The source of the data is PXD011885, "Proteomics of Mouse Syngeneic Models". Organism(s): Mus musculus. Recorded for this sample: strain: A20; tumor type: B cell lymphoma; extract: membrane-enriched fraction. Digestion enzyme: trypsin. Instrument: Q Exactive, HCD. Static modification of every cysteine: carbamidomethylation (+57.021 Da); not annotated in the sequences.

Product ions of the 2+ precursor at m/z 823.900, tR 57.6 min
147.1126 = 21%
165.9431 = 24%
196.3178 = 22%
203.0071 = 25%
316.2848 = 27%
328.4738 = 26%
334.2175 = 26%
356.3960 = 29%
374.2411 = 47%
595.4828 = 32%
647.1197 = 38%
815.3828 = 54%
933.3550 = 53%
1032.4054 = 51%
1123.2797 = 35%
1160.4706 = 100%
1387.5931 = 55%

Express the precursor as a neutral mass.
It comes to 1645.785 Da, via (m/z − 1.00728) × 2.

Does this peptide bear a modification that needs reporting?
Nope.

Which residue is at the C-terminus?
Residue: lysine (K).

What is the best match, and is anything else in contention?
1. RNDEECEVQLNIK	secure, 99%

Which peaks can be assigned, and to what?
y1+	147.1126
y3+	374.2411
precursor-NH3++	815.3828
b7+	933.3550
b8+	1032.4054
b9+	1160.4706
b11+	1387.5931

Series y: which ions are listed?
y1 and y3.

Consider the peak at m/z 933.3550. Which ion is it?
The signal at m/z 933.3550 corresponds to b7+, namely the first 7 residues (RNDEECE), charge 1+.